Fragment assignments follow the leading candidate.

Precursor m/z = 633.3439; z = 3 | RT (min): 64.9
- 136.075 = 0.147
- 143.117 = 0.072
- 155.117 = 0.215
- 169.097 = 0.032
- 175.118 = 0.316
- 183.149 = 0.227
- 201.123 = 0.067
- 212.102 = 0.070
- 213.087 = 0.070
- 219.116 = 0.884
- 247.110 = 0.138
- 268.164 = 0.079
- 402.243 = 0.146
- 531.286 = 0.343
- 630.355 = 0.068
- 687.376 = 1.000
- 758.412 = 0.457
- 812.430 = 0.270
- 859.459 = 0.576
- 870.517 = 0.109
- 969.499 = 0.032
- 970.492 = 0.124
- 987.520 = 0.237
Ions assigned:
175.12,y1
402.24,y3
531.29,y4
630.36,y5
687.38,y6
758.41,y7
859.46,y8
987.52,y9
247.11,b2
812.43,b9
969.50,y9-H2O
970.49,y9-NH3
219.12,a2
268.16,int PIG
Putative peptide: M[+15.9949]VPIGLGAGVQTAGVEINR - 0.99
Chemical formula: C81H140N24O26S; Monoisotopic mass: 1897.0091 Da

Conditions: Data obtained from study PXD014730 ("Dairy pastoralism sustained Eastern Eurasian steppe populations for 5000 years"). Sample details: organism: Homo sapiens (ancient); material: dental calculus; extract: demineralized, SP3 protein extraction. The peptides come from proteins digested with trypsin. Data were collected on Q Exactive.